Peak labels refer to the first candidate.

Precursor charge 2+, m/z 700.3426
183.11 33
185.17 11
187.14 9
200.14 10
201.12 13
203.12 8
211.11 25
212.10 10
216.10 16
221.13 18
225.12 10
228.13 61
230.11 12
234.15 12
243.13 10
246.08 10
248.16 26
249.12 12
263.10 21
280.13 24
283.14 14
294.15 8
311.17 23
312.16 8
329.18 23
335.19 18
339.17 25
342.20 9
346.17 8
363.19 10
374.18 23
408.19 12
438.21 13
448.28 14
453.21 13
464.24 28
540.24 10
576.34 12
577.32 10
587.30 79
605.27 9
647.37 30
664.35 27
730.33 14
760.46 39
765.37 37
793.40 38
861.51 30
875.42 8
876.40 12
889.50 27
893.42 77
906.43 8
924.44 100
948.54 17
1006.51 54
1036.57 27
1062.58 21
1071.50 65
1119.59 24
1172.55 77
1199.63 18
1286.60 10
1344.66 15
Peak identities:
924.44	y(8)
1172.55	y(10)
1071.50	y(9)
228.13	b(2)
793.40	y(7)
464.24	y(4)
664.35	y(6)
248.16	y(2)
211.11	b(2)-NH3
311.17	b(3)-H2O
329.18	b(3)
577.32	y(5)
1286.60	y(11)
200.14	a(2)
363.19	y(3)
312.16	b(3)-NH3
906.43	y(8)-H2O
Rank 1: LNTFMESITDTK (confidence 0.99)
Molecular formula: C60H98N14O22S
Calculated monoisotopic mass: 1398.6701 Da
Precursor error: +0.4 ppm
Matched intensity: 37%
Bonds covered: 10 of 11
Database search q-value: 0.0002
Source protein: Nucleoporin NUP133 (NUP133, P36161)
Location: 383-394
Protein's organism: Saccharomyces cerevisiae
Observed mass: 1398.671 Da
Order not fixed by the main ion series: T11-K12

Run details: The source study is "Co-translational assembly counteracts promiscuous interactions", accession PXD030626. Taxon: Saccharomyces cerevisiae. Conditions of this sample: material: affinity pull-down eluate. The digest was prepared with trypsin. Spectra from Orbitrap Fusion Lumos. Fragments with a clear isotope pattern were recalculated as singly charged ions.